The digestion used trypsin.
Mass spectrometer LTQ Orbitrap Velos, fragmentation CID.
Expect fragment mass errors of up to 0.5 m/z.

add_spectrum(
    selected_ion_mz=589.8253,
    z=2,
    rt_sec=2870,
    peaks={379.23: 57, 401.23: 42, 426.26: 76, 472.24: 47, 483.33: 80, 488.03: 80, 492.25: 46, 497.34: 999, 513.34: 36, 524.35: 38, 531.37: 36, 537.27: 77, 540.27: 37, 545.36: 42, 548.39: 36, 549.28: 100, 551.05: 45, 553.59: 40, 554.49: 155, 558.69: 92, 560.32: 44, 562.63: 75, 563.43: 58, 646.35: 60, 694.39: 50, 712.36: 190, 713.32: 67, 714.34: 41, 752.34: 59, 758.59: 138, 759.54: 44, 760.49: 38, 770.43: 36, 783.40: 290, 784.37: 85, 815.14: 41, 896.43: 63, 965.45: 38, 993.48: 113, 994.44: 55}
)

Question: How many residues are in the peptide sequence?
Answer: A total of 11 residues.

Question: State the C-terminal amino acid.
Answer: K = lysine.

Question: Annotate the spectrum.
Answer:
ion	m/z
y4	492.25
y5 +G	549.28
y6 +Y	712.36
y7 +A	783.40
y8 +L	896.43
y9 +P	993.48
y9++	497.34
y10++ +N	554.49
y5-H2O	531.37
y6-H2O	694.39
y6 iso1	713.32
y7 iso1	784.37
y9 iso1	994.44

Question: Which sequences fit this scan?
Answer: ANPLAYGISHK[Label:13C(6)15N(2)]
Probability correct: 99%
Runners-up: n/a

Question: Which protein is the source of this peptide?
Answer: Activating signal cointegrator 1 complex subunit 3 (ASCC3, Q8N3C0), residues 928 to 938.

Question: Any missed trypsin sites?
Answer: Missed cleavages: none.

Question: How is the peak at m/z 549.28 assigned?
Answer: The m/z 549.28 peak is y5, meaning the last 5 residues (GISHK), charge 1+.

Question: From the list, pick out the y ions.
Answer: y4, y5, y6, y7, y8, y9 and y10.